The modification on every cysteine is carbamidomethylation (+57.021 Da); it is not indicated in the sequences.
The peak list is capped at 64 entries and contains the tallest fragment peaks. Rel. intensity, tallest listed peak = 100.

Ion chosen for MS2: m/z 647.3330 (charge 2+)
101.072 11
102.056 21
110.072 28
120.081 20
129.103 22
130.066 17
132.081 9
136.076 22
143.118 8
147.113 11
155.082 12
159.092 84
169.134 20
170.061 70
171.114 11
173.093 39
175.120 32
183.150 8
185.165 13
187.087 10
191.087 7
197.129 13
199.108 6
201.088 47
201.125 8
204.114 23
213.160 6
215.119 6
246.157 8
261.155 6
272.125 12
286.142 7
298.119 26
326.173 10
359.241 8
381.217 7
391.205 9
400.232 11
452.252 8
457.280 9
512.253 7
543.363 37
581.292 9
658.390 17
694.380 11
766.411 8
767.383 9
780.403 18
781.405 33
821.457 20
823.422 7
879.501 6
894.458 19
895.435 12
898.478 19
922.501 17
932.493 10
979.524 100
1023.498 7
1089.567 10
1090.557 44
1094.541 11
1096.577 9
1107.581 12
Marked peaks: y9 = 979.524; imm(W) = 159.092; y10-NH3 = 1090.557; y5 = 543.363; y1 = 175.120; b2-NH3 = 298.119; imm(Y) = 136.076; y7 = 821.457; y8 = 922.501; y6 = 658.390; y10 = 1107.581; imm(Q) = 101.072; y10-H2O = 1089.567; y3 = 359.241; y2 = 246.157
Sequence: WQGTYDAIIAR, probability 0.99
Modified residues: none; Elemental formula: C59H88N16O17; Mass error: +0.1 ppm; Matched intensity: 39%; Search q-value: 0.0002; Source protein: Ribosomal RNA small subunit methyltransferase B (rsmB, A0ABY3ZFP4); Species: Streptomyces rimosus

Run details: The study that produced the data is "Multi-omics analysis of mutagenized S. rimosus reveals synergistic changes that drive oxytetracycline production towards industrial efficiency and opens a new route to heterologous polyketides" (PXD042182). Species: Streptomyces rimosus subsp. rimosus. Recorded for this sample: material: cells. Digestion protease: trypsin. Run on Q Exactive HF. Fragments with a clear isotope pattern were recalculated as singly charged ions.